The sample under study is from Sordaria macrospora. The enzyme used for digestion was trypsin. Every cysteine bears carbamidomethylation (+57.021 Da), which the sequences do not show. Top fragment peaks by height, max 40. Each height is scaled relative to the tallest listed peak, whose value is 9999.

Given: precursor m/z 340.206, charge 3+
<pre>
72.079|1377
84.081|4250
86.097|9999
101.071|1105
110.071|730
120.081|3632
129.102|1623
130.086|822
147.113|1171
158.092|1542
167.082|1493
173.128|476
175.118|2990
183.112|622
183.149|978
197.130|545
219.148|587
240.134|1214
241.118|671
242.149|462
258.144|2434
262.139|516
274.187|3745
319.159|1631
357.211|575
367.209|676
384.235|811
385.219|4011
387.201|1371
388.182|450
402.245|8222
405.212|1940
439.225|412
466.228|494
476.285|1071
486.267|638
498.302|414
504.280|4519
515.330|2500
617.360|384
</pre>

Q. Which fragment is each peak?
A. 175.118 = y1; 274.187 = y2; 402.245 = y3; 515.330 = y4; 258.144 = b2; 405.212 = b3; 504.280 = b4; 617.360 = b5; 158.092 = y1-NH3; 384.235 = y3-H2O; 385.219 = y3-NH3; 498.302 = y4-NH3; 240.134 = b2-H2O; 241.118 = b2-NH3; 387.201 = b3-H2O; 388.182 = b3-NH3; 486.267 = b4-H2O; 476.285 = a4; 242.149 = int. LQ; 72.079 = immonium V; 84.081 = immonium K-NH3; 86.097 = immonium L/I; 101.071 = immonium Q; 120.081 = immonium F

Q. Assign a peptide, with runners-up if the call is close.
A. KEFVLQVR (prob. 0.99)

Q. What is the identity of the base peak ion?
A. It is immonium L/I at m/z 86.097: the immonium ion of leucine or isoleucine.